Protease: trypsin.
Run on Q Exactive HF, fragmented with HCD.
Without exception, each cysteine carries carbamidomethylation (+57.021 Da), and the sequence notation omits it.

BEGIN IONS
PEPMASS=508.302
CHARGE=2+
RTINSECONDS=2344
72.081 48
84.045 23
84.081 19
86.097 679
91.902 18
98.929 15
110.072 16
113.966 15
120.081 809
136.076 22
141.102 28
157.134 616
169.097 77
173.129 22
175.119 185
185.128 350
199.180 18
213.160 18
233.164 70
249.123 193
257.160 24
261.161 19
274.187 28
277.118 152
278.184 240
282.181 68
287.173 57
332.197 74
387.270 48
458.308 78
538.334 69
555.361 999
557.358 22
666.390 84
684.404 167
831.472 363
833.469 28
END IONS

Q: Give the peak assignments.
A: y1 +R = 175.119 | y2 +V = 274.187 | y3 +L = 387.270 | y4 +A = 458.308 | y5 +P = 555.361 | y5++ = 278.184 | y6 +E = 684.404 | y7 +F = 831.472 | b2 +AL = 185.128 | b3 +F = 332.197 | y2-NH3 = 257.160 | y5-NH3 = 538.334 | y6-H2O = 666.390 | a2 = 157.134 | int PA-CO = 141.102 | int PA = 169.097 | int LV = 213.160 | int LF-CO = 233.164 | int FE-CO = 249.123 | int LF = 261.161 | int FE = 277.118 | int PAL = 282.181 | Imm-V = 72.081 | Imm-E-H2O = 84.045 | Imm-L/I = 86.097 | Imm-F = 120.081

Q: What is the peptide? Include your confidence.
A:
- ALFEPALVR (firm)